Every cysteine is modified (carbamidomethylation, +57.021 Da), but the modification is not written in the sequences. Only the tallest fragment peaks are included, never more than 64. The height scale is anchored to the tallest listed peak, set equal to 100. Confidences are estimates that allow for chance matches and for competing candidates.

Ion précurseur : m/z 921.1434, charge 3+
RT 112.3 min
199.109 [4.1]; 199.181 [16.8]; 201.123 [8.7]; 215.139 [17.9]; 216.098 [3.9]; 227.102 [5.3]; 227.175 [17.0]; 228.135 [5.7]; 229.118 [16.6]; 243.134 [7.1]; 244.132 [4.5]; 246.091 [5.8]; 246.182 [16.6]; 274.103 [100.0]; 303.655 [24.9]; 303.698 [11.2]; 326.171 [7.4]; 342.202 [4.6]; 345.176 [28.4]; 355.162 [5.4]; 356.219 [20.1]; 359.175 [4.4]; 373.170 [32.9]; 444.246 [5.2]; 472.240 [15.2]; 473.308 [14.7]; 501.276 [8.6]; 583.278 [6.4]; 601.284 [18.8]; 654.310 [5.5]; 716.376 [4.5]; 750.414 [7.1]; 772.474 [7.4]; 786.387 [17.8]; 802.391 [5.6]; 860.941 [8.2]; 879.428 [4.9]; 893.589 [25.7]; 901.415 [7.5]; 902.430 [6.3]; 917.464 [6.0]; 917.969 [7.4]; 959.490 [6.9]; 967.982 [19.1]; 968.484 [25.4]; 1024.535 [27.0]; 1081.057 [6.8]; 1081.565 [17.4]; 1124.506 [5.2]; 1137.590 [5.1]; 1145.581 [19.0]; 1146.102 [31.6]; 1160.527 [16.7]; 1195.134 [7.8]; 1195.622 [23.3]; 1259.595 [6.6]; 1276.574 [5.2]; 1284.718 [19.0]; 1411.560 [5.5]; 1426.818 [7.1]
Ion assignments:
246.182: y2 +VK
473.308: y4 +NI
772.474: y6 +WI
444.246: y7++ +D
1284.718: y11
917.464: y16++
967.982: y17++ +T
1024.535: y18++ +I
1081.057: y19++ +I
1145.581: y20++ +E
1195.134: y21++ +V
274.103: b3 +TGD
373.170: b4 +V
472.240: b5 +V
601.284: b6 +E
959.490: y17-NH3++
355.162: b4-H2O
583.278: b6-H2O
345.176: a4
199.181: internal-II-CO
201.123: internal-VE-CO
215.139: internal-IT
216.098: internal-TN
227.175: internal-II
228.135: internal-IN
229.118: internal-VE
243.134: internal-EI
342.202: internal-VEI
356.219: internal-EII
917.969: y16++ isotope
968.484: y17++ isotope
Peptide: TGDVVEIITNSNSFGPSRDWINIVK (almost certain, 99%)
PTMs: none
Monoisotopic mass: 2760.4083 Da
Error: +0.0 ppm
Protein match: GTP diphosphokinase (IGS65_007020, A0AAX1K114)
Protein's organism: Streptococcus mutans

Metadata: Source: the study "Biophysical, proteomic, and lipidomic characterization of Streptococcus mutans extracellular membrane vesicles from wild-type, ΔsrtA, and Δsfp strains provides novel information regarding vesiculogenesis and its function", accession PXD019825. The sample under study is from Streptococcus mutans serotype C. Digested with trypsin. The instrument was Q Exactive HF.